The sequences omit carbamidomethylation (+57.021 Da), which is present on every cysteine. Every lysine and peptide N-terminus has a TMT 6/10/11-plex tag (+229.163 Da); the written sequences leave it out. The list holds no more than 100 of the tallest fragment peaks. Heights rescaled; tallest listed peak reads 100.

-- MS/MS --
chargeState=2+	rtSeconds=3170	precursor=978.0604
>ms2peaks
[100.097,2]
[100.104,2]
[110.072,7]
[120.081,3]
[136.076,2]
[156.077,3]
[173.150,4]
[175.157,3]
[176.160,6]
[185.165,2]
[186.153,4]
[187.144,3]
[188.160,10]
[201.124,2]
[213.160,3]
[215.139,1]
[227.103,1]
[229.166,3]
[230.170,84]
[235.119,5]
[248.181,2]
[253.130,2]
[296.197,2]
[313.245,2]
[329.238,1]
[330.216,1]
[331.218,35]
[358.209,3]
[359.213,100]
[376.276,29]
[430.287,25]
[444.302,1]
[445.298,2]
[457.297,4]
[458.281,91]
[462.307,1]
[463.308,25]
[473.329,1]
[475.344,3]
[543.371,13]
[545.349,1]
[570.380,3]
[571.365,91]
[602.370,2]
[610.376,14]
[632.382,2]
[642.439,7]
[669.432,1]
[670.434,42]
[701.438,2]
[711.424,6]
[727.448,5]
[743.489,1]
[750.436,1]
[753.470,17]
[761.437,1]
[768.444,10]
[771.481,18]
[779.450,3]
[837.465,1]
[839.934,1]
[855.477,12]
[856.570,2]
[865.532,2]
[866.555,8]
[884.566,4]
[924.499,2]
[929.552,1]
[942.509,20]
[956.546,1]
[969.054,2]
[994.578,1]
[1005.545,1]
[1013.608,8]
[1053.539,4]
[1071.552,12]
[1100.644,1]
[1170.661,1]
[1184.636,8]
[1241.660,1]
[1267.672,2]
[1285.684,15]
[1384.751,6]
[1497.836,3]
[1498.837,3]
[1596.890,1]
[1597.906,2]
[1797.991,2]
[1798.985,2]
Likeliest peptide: EVLVTIESSGTFSK (prob. 99%)
Molecular formula: C82[13C]8H149N17[15N]2O28
Calculated monoisotopic mass: 1954.1029 Da
Share of listed intensity explained: 87%
Protein match: Pregnancy zone protein (Pzp, Q61838)
Position in protein: 1293-1306
Observed mass: 1954.106 Da
Residues the ladder does not order: none
Annotated peaks: 120.081 [Imm-F], 185.165 [internal-VL-CO], 187.144 [internal-TI-CO], 201.124 [internal-VT], 213.160 [internal-VL], 215.139 [internal-TI], 230.170 [cleaved tag], 331.218 [a1], 359.213 [b1], 376.276 [y1], 430.287 [a2], 445.298 [y2-H2O], 458.281 [b2], 463.308 [y2], 543.371 [a3], 571.365 [b3], 610.376 [y3], 642.439 [a4], 670.434 [b4], 711.424 [y4], 743.489 [a5], 750.436 [y5-H2O], 753.470 [b5-H2O], 768.444 [y5], 771.481 [b5], 837.465 [y6-H2O], 855.477 [y6], 856.570 [a6], 866.555 [b6-H2O], 884.566 [b6], 924.499 [y7-H2O], 942.509 [y7], 969.054 [precursor-H2O 2+], 1013.608 [b7], 1053.539 [y8-H2O], 1071.552 [y8], 1100.644 [b8], 1184.636 [y9], 1267.672 [y10-H2O], 1285.684 [y10], 1384.751 [y11], 1497.836 [y12], 1498.837 [y12 isotope]

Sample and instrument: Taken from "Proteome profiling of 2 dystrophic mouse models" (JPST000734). Sampled organism(s): Mus musculus. Recorded for this sample: strain: C57BL/6 background; material: tibialis anterior muscle; health: mixed: healthy and Duchenne muscular dystrophy models; multiplexed genotypes: wild type, mdx, mdx52 (3 mice each); fraction: IEF fraction 45. Protease: trypsin. MS/MS on Q Exactive, fragmentation by HCD.